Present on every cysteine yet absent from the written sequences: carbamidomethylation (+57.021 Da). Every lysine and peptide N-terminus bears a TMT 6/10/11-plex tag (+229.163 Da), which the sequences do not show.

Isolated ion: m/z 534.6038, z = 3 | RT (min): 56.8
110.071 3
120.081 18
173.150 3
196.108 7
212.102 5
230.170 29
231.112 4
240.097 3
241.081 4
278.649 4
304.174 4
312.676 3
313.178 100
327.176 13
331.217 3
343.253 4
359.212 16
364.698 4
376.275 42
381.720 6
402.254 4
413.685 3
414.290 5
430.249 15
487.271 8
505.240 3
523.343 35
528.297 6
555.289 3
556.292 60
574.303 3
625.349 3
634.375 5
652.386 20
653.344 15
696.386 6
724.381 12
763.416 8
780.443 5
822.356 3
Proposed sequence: EAGS(+79.97)PAQEFK (0.99)
Elemental formula: C62[13C]8H111N14[15N]2O24P
Theoretical neutral mass: 1600.7904 Da
Precursor error: -0.5 ppm
Bonds covered: 7 of 9
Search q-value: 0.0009
Source protein: Protein PRRC2B (PRRC2B, Q5JSZ5)
Organism: Homo sapiens
Observed mass: 1600.790 Da
Order taken from the database: S4-A6
Peaks accounted for: 120.081: Imm-F; 230.170: tag ion; 331.217: a1; 359.212: b1; 376.275: y1; 381.720: y4-H2O 2+; 402.254: a2; 430.249: b2; 487.271: b3; 523.343: y2; 556.292: b4-H3PO4; 634.375: y3-H2O; 652.386: y3; 653.344: b5-H3PO4; 724.381: b6-H3PO4; 763.416: y4-NH3; 780.443: y4; 822.356: b6

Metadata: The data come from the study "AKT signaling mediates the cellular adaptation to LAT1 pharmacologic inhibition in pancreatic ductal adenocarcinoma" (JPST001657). The sample was sourced from Homo sapiens. Cell lysates digested, labelled with tandem mass tags, phosphopeptides enriched by immobilized metal affinity chromatography (stepwise elution fractions); LC-MS/MS on a Q Exactive with MS2-based TMT quantitation. Enzyme: trypsin. The instrument in this experiment was Q Exactive.